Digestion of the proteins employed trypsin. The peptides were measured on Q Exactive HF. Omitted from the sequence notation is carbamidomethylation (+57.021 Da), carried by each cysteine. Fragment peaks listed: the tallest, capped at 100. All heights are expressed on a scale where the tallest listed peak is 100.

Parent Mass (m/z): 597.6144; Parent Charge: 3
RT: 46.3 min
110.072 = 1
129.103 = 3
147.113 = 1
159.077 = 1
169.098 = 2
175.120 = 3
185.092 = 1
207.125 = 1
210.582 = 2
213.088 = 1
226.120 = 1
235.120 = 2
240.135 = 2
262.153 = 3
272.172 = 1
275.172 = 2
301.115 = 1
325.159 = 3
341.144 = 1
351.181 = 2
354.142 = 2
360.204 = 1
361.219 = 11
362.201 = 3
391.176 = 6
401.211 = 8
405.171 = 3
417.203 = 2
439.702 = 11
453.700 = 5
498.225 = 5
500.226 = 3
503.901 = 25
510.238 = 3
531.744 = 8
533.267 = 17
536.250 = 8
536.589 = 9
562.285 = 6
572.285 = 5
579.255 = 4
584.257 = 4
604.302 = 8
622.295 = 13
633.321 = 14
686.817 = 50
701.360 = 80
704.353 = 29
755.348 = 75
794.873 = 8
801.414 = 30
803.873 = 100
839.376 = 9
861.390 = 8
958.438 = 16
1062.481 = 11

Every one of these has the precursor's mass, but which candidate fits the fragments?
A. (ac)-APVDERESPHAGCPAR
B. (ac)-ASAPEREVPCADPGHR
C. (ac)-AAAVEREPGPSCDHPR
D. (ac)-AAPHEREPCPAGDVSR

D fits best. How many b and y ions match? 2 for A, 3 for B, 5 for C and 17 for D.

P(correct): 0.99
Assignments: immonium H at 110.072, int. AP at 169.098, y(1) at 175.120, b(2) at 185.092, int. PH-CO at 207.125, int. PAG at 226.120, int. PH at 235.120, y(2) at 262.153, int. PAGD at 341.144, y(7) 2+ at 351.181, y(3) at 361.219, b(7) 2+ at 417.203, y(13) 3+ at 503.901, y(5) at 533.267, y(14) 3+ at 536.250, y(14) 3+ iso1 at 536.589, y(6) at 604.302, y(11) 2+ at 622.295, y(12) 2+ at 686.817, y(7) at 701.360, b(6) at 704.353, y(13) 2+ at 755.348, y(14)-H2O 2+ at 794.873, y(14) 2+ at 803.873, y(15) 2+ at 839.376, y(8) at 861.390, y(9) at 958.438